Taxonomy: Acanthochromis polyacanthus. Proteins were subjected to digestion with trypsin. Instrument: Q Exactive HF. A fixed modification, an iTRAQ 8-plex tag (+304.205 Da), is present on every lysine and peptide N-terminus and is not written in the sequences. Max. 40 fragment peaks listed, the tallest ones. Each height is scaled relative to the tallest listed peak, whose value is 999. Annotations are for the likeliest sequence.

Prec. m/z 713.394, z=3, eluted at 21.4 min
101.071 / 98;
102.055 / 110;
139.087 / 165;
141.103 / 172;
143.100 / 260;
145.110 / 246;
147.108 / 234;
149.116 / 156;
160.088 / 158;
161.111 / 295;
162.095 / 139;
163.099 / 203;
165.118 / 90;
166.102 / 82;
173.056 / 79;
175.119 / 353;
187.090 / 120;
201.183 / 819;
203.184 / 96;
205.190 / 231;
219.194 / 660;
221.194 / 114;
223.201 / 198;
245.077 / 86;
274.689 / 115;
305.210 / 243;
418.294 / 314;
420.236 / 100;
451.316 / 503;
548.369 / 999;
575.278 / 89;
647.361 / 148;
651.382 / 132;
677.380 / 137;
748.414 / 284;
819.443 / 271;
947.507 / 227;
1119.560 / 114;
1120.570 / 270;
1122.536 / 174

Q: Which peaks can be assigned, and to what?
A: 451.32 = y1 +K; 548.37 = y2 +P; 274.69 = y2++; 418.29 = b1 +L; 677.38 = b4 +GSD; 748.41 = b5 +A; 819.44 = b6 +A; 947.51 = b7 +Q; 1119.56 = b9 +GD; 101.07 = Q immonium; 102.06 = E immonium; 305.21 = intact tag

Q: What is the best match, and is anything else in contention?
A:
1. LGSDAAQGDEASALPK (prob. 90%)

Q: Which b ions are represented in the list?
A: b1, b4, b5, b6, b7 and b9.

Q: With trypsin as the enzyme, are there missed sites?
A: No, none.